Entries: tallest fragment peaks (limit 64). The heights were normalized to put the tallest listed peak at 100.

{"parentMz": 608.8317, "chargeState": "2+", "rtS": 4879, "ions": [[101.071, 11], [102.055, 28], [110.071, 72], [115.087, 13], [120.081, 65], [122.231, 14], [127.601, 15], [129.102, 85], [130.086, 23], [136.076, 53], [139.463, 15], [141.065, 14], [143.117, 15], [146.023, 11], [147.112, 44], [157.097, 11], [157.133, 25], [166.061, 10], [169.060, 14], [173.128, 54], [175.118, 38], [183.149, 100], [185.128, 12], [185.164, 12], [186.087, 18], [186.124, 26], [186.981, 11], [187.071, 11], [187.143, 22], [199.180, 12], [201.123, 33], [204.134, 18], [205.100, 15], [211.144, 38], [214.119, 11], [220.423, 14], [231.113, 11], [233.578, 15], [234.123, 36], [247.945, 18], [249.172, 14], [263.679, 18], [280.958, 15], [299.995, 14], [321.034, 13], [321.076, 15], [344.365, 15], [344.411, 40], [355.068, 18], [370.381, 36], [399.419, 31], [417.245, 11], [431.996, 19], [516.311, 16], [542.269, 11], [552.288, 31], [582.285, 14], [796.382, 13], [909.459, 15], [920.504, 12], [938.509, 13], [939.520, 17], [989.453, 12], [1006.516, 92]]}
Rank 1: LPPIDVSQYGK (confidence 99%)
Mods: none
Monoisotopic mass: 1215.6499 Da
Precursor error: -0.9 ppm
Explained intensity: 36%
Protein match: 1-acyl-sn-glycerol-3-phosphate acyltransferase (plsC, P26647)
Location: 201-211
Ions assigned: 147.11 = y1, 204.13 = y2, 582.29 = y5, 796.38 = y7, 909.46 = y8, 1006.52 = y9, 552.29 = y10(2+), 211.14 = b2, 129.10 = y1-H2O, 130.09 = y1-NH3, 186.12 = y2-H2O, 183.15 = a2, 101.07 = immonium Q, 136.08 = immonium Y

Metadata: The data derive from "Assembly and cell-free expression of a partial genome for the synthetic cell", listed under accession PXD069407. Sample details: material: cell-free expression reaction (PURE system); time: 16 h at 37 °C; extract: tryptic digest. Peptides were generated by digestion with trypsin. Note that the instrument was Q Exactive.